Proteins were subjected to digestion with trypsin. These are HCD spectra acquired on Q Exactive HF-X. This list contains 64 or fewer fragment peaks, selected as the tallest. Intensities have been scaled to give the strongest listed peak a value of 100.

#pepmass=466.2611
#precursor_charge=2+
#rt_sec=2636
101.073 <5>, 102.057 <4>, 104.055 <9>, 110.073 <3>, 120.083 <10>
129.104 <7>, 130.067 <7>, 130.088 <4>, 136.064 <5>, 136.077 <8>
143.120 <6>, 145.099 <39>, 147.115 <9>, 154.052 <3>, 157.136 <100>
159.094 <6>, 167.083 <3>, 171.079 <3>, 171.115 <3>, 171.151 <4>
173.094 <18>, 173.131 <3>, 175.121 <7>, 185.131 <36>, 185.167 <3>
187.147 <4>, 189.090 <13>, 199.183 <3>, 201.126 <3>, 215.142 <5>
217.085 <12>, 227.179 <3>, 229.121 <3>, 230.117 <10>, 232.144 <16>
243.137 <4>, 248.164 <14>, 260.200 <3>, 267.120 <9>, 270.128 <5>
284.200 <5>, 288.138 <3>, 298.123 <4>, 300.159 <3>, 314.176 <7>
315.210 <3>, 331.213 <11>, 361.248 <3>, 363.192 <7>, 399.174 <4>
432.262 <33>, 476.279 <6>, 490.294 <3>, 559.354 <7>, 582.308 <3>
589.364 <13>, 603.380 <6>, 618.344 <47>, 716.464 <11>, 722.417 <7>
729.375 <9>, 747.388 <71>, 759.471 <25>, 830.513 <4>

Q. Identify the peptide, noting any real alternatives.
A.
  AIEWTVGR - very high

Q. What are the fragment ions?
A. [(175.121, "y1"), (232.144, "y2"), (331.213, "y3"), (432.262, "y4"), (618.344, "y5"), (747.388, "y6"), (185.131, "b2"), (314.176, "b3"), (729.375, "y6-H2O"), (157.136, "a2"), (173.131, "int(TV-CO)"), (201.126, "int(TV)"), (215.142, "int(IE-CO)"), (243.137, "int(IE)"), (270.128, "int(WT-H2O)"), (288.138, "int(WT)"), (102.057, "imm(E)"), (159.094, "imm(W)")]
Apparently also in the isolation window: TAGILLDTK, charge 2, m/z 466.28; its peaks: y1 147.115, b2 173.094, b3 230.117, y2 248.164, y3 363.192, y4 476.279, y5 589.364, y7 759.471, y8 830.513